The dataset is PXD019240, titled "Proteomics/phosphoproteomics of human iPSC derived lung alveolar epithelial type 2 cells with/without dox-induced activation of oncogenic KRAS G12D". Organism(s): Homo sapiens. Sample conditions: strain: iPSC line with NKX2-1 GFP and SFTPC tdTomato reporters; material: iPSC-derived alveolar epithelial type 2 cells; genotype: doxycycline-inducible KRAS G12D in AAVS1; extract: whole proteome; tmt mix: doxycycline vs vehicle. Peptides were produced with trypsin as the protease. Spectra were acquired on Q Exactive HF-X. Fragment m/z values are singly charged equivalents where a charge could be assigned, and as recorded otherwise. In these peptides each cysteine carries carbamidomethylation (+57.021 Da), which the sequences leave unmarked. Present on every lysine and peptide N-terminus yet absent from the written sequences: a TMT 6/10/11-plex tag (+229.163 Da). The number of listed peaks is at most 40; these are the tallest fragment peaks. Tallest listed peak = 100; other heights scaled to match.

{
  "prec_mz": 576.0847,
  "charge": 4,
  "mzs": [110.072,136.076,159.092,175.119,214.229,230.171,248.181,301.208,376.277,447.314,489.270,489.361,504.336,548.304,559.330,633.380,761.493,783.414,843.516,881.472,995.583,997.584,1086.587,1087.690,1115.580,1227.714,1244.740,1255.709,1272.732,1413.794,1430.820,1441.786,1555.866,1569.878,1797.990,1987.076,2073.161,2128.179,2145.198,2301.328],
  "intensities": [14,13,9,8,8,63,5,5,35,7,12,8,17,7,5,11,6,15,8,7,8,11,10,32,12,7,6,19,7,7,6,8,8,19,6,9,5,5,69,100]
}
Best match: SSKPEREWPLEGAK, high, 99%
PTMs: only the fixed ones
Calculated mass: 2300.3097 Da
Explained intensity: 50%
Backbone bonds with an ion: 8 of 13
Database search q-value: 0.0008
From protein: Arf-GAP with Rho-GAP domain, ANK repeat and PH domain-containing protein 3 (ARAP3, Q8WWN8)
Taxon: Homo sapiens
Precursor neutral mass: 2300.310 Da
Order not shown by the fragments: S1-K3, P4-E7
Identified fragments: 2301.328 is precursor, 230.171 is intact tag, 376.277 is y1, 1255.709 is b7-NH3, 504.336 is y3, 633.380 is y4, 159.092 is imm(W), 843.516 is y6, 1555.866 is b9, 1441.786 is b8-NH3, 1272.732 is b7, 447.314 is y2, 761.493 is b3, 1244.740 is a7, 1797.990 is b11